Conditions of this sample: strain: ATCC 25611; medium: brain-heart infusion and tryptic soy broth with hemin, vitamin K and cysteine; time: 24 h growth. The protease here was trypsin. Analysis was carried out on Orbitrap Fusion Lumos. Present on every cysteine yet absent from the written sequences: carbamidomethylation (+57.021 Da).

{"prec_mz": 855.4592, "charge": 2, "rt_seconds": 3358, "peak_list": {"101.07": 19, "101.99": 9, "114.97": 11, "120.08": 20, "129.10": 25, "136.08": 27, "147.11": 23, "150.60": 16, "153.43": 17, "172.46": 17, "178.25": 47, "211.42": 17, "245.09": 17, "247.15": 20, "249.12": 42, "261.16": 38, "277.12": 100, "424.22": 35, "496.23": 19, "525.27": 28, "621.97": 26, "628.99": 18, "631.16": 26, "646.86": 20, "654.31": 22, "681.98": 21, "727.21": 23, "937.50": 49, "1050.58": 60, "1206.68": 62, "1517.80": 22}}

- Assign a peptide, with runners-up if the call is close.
  EFVQGVLGLIETYNK
Conf.: 0.99

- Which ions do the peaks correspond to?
  101.07 immonium Q, 120.08 immonium F, 129.10 y1-H2O, 136.08 immonium Y, 147.11 y1, 247.15 int FV, 249.12 a2, 261.16 y2, 277.12 b2, 424.22 y3, 525.27 y4, 654.31 y5, 937.50 y8, 1050.58 y9, 1206.68 y11